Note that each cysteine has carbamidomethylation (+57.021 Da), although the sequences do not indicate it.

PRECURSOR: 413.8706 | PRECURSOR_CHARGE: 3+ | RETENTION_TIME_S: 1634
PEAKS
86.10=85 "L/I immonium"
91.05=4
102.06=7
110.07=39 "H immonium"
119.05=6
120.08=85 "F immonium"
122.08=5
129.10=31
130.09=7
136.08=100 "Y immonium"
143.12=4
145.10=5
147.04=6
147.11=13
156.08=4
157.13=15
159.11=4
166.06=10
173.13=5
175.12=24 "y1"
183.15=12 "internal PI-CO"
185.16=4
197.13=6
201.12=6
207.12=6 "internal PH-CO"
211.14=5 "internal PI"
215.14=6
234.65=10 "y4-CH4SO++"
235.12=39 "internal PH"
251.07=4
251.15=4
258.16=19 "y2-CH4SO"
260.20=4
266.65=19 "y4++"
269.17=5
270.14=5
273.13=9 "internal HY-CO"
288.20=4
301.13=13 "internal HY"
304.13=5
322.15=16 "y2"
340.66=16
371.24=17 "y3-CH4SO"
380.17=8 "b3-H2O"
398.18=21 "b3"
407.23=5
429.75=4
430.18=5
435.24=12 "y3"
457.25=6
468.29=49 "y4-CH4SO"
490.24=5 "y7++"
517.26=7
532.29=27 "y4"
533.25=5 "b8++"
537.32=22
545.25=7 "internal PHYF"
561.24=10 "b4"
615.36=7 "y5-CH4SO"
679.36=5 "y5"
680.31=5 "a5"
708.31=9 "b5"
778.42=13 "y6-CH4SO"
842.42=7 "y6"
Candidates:
1. YPHYFPIM[Oxidation]R (very high, 99%)
Modified residues: oxidation on M8
Explained intensity: 74%
Bond coverage: 7 of 8
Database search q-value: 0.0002

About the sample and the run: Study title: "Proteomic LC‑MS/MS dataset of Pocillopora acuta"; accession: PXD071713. Sample from Pocillopora acuta. Recorded for this sample: material: whole larvae (pool of 10); time: stage 4 settler. Proteolysis was carried out with trypsin. MS/MS on Q Exactive HF, fragmentation by HCD.